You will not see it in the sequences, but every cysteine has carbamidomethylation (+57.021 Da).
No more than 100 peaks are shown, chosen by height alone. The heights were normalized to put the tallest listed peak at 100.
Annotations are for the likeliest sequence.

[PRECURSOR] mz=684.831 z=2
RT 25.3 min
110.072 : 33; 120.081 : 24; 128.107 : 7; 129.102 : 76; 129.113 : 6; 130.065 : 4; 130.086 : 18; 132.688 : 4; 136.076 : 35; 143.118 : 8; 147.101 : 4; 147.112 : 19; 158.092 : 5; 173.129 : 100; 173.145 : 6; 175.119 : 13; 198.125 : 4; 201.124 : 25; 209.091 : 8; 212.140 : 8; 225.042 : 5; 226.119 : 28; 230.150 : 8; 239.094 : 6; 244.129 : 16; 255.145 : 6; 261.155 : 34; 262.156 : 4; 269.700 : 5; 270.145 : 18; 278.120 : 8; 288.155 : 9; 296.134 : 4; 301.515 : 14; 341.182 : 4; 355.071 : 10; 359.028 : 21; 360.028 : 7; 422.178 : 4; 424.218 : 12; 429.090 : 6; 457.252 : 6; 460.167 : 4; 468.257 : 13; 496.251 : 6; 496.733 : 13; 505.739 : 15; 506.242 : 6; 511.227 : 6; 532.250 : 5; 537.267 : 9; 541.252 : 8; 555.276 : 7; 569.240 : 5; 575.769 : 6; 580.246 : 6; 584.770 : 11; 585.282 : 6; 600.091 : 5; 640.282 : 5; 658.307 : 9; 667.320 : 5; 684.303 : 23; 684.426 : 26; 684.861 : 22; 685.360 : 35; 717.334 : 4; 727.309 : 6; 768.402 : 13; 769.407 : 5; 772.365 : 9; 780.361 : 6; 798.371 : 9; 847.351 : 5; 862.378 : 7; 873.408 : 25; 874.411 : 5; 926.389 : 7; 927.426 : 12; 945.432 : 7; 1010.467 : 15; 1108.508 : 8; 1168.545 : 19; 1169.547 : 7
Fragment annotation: 147.112 (y1 +K); 261.155 (y2 +N); 424.218 (y3 +Y); 658.307 (y5 +SF); 772.365 (y6 +N); 873.408 (y7 +T); 1010.467 (y8 +H); 505.739 (y8²⁺); 541.252 (y9²⁺ +A); 1168.545 (y10 +S); 584.770 (y10²⁺); 201.124 (b2 +SI); 288.155 (b3 +S); 496.251 (b5 +AH); 798.371 (b8 +TNS); 945.432 (b9 +F); 1108.508 (b10 +Y); 129.102 (y1-H2O); 130.086 (y1-NH3); 244.129 (y2-NH3); 496.733 (y8-H2O²⁺); 532.250 (y9-H2O²⁺); 575.769 (y10-H2O²⁺); 270.145 (b3-H2O); 341.182 (b4-H2O); 780.361 (b8-H2O); 927.426 (b9-H2O); 173.129 (a2); 468.257 (a5); 296.134 (int. SAH); 110.072 (imm. H); 120.081 (imm. F); 136.076 (imm. Y); 262.156 (y2+i); 506.242 (y8²⁺+i); 874.411 (y7+i); 1169.547 (y10+i)
Hits: {"SISAHTNSFYNK": 0.99}
Molecular formula: C60H89N17O20; Theoretical neutral mass: 1367.6470 Da; Cleavages seen: 10 of 11; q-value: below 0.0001; Precursor neutral mass: 1367.647 Da; Residues the ladder does not order: S1-I2

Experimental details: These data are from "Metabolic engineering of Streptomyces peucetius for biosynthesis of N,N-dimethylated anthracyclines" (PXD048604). The sample is from Streptomyces peucetius subsp. caesius. Proteolysis was carried out with trypsin. Instrument = Q Exactive HF; fragmentation = HCD.